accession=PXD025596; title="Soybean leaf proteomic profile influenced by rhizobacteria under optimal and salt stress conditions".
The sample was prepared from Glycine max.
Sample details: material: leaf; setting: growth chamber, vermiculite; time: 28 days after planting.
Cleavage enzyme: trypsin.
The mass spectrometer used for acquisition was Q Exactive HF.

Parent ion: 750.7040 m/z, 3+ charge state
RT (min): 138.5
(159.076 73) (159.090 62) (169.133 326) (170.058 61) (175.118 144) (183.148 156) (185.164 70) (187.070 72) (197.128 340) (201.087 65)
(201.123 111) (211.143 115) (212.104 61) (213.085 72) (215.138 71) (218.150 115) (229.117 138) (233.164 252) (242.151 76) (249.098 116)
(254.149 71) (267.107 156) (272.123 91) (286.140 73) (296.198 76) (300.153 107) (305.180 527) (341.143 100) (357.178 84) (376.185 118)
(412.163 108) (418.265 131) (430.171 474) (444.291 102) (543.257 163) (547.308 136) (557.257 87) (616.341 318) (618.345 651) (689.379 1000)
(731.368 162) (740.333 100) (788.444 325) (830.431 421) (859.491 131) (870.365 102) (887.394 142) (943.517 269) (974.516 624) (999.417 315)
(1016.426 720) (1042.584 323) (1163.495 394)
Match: EHYLNTEEFIDAVAAELSAK (firm, 99%)
Modifications: none | Chemical formula: C100H152N24O35 | Calculated monoisotopic mass: 2249.0852 Da | Explained intensity: 67% | Cleavages seen: 15 of 19 | Source protein: Isocitrate dehydrogenase [NADP] (LOC100786103, C6T857) | Residues: 391-410 | Species: Glycine max | Neutral mass: 2249.090 Da | Order not fixed by the main ion series: E1-H2, N5-E7, A19-K20
Assignments:
159.076  int. SA
187.070  int. DA
201.087  int. AE
201.123  y2-NH3
218.150  y2
229.117  int. ID
242.151  int. AVA
249.098  b2-H2O
267.107  b2
272.123  int. AAE
286.140  int. DAV
300.153  int. IDA
305.180  y3
357.178  int. DAVA
376.185  int. FID
412.163  b3-H2O
418.265  y4
430.171  b3
543.257  b4
547.308  y5
618.345  y6
689.379  y7
740.333  b6-H2O
788.444  y8
859.491  y9
870.365  b7-NH3
887.394  b7
974.516  y10
999.417  b8-NH3
1016.426  b8
1163.495  b9